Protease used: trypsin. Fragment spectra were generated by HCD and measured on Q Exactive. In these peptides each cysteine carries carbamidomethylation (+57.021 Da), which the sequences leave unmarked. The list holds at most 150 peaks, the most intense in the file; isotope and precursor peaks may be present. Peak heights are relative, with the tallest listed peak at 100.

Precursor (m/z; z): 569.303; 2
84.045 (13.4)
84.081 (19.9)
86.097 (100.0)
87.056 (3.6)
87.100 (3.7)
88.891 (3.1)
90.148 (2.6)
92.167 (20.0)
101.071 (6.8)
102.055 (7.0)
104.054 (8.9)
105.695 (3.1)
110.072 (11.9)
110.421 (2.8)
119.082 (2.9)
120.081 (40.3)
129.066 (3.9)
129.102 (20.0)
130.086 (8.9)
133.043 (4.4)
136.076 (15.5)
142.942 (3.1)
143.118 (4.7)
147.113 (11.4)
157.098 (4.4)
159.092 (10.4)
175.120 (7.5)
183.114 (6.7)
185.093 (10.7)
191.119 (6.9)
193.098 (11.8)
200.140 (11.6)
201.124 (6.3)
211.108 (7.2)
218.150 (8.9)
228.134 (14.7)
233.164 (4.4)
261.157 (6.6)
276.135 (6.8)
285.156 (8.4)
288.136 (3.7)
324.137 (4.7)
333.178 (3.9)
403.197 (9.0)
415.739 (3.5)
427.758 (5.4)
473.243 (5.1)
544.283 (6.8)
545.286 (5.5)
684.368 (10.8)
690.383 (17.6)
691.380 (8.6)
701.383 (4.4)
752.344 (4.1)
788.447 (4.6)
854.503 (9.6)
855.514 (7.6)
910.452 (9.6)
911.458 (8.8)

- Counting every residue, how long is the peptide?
  10 residues long.

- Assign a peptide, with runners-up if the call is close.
  LNGYPFLDAK
Confidence: very strong

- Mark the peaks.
  147.113 y1, 218.150 y2, 333.178 y3, 690.383 y6, 228.134 b2, 285.156 b3, 129.102 y1-H2O, 130.086 y1-NH3, 201.124 y2-NH3, 211.108 b2-NH3, 200.140 a2, 473.243 internal PFLD, 84.081 immonium K-NH3, 86.097 immonium L/I, 87.056 immonium N, 120.081 immonium F, 136.076 immonium Y, 87.100 immonium L/I isotope, 691.380 y6 isotope